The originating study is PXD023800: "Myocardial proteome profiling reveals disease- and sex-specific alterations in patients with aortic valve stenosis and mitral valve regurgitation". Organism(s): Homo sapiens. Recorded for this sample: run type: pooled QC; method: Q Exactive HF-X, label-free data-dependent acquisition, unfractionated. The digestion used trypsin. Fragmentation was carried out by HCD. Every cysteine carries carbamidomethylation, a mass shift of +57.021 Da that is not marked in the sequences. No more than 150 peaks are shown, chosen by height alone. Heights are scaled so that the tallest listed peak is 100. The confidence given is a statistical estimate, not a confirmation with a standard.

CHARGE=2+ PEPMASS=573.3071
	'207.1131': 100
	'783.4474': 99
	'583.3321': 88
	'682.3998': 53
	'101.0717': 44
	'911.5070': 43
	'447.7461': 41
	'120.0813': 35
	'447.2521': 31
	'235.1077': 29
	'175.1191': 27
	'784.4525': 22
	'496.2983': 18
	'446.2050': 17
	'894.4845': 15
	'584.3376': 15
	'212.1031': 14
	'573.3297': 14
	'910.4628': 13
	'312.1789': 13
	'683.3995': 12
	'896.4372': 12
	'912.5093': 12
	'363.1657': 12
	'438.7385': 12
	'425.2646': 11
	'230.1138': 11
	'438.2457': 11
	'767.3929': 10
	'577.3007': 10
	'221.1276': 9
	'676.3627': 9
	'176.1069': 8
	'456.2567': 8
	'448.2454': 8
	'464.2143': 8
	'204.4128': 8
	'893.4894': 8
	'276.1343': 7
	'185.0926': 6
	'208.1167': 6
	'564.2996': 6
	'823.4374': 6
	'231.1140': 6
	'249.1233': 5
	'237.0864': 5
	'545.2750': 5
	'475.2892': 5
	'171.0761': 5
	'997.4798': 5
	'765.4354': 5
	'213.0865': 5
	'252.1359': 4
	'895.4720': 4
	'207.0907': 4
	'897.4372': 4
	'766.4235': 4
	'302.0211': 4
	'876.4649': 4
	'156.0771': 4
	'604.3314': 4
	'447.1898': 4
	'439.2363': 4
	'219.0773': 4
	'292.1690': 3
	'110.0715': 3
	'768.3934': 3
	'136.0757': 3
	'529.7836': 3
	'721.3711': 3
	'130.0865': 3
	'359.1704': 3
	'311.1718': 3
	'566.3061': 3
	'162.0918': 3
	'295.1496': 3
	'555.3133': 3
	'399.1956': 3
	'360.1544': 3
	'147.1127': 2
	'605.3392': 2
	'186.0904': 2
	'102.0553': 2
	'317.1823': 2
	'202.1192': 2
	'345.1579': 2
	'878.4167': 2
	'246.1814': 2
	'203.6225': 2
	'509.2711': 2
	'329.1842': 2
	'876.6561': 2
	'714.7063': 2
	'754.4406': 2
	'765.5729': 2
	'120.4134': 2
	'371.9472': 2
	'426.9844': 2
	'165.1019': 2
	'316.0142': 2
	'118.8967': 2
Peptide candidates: {"SFQTVSALHR": 0.99}
Chemical formula: C50H80N16O15
Calculated mass: 1144.5989 Da
Matched intensity: 76%
Bond coverage: 8 of 9
Precursor neutral mass: 1144.600 Da
Cleavage: one end was not made by the enzyme
Residues whose order the peaks leave open: S1-F2
Ion assignments: imm Q (101.0717), imm H (110.0715), imm F (120.0813), y1 (175.1191), internal-QT-CO (202.1192), a2 (207.1131), a2 M+1 (208.1167), internal-QT-H2O (212.1031), internal-QT (230.1138), b2 (235.1077), internal-FQ (276.1343), y5^2+ (292.1690), y2-NH3 (295.1496), internal-QTV-H2O (311.1718), y2 (312.1789), internal-QTV (329.1842), b3-H2O (345.1579), b3 (363.1657), y3 (425.2646), b4-H2O (446.2050), b4-NH3 (447.1898), y8-H2O^2+ (447.2521), y8-NH3^2+ (447.7461), y8-NH3^2+ M+1 (448.2454), y8^2+ (456.2567), b4 (464.2143), y4 (496.2983), b5-H2O (545.2750), prec-H2O^2+ (564.2996), y5-NH3 (566.3061), y5 (583.3321), y5 M+1 (584.3376), y6 (682.3998), y6 M+1 (683.3995), y7-H2O (765.4354), y7-NH3 (766.4235), y7 (783.4474), y7 M+1 (784.4525), y8-H2O (893.4894), y8-NH3 (894.4845), y8 (911.5070), y8 M+1 (912.5093)